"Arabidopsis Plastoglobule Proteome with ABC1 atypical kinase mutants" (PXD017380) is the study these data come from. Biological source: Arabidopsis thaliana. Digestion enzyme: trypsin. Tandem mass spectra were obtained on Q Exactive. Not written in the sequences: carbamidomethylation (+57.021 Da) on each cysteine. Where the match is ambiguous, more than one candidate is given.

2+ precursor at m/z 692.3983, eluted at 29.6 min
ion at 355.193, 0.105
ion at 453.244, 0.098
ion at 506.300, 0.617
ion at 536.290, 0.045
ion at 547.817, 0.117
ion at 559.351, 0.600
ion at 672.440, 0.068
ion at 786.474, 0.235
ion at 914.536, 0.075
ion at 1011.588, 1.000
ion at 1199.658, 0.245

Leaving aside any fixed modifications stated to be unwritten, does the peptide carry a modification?
No reportable modification.

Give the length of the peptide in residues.
13 amino acid residues.

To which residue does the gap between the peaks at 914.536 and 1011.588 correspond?
Difference 97.052, in line with proline (P) (residue mass 97.053).

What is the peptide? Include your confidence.
IASTPQNIPTTLK - firm, 99%

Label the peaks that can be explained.
- y5+, 559.351
- y6+, 672.440
- y7+, 786.474
- y8+, 914.536
- y9+, 1011.588
- y9++, 506.300
- y11+, 1199.658
- y10-H2O++, 547.817
- b4-H2O+, 355.193

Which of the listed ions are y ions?
y5, y6, y7, y8, y9 and y11.